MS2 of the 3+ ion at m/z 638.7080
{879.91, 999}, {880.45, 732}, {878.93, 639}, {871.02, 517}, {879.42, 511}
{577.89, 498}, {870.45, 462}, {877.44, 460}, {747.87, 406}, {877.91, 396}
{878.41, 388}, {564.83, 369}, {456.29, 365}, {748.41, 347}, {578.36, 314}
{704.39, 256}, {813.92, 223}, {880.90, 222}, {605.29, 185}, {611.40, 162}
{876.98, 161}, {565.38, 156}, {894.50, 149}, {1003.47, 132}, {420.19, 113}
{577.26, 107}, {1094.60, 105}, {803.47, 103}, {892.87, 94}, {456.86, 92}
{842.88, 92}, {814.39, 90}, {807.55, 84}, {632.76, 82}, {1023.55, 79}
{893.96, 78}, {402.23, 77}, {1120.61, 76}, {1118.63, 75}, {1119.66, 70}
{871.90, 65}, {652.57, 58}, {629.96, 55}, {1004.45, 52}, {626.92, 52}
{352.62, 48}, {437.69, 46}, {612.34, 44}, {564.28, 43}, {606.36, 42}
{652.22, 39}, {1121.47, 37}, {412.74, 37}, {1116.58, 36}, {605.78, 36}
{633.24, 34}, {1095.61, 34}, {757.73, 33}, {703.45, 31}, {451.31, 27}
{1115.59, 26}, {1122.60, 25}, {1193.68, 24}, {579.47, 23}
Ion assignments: [(611.40, "y5"), (412.74, "y7++ +GR"), (456.29, "y8++ +S"), (605.78, "y11++ +VAE"), (747.87, "y14++ +GQV"), (420.19, "b1 +(+304.21)-D"), (605.29, "b3 +GQ"), (704.39, "b4 +V"), (803.47, "b5 +V"), (1003.47, "b7 +AE"), (652.57, "b10++ +SGR"), (813.92, "b13++ +PLL"), (870.45, "b14++ +L"), (894.50, "y8-NH3"), (1023.55, "y9-NH3"), (1094.60, "y10-NH3"), (1193.68, "y11-NH3"), (565.38, "b9-H2O++"), (577.26, "a3"), (632.76, "precursor-H2O+++"), (612.34, "y5 isotope"), (1004.45, "b7 isotope"), (1095.61, "y10-NH3 isotope")]
Call: (+304.21)-DGQVVAESGRPLLLR [high]
Mods: a TMTpro tag on the N-terminus
From protein: DUF427 domain-containing protein (KY5_5648c, A0A291QGM4)
Protein's organism: Streptomyces formicae
Measured neutral mass: 1913.102 Da

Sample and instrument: In terms of species, the sample is from Streptomyces formicae. Recorded for this sample: material: whole-cell biomass; medium: SFM agar; time: 5 days growth. For digestion, trypsin was used. The mass spectrometer used was Orbitrap Eclipse, with CID as the fragmentation method. The fragment scans are low resolution (about ±0.5 m/z).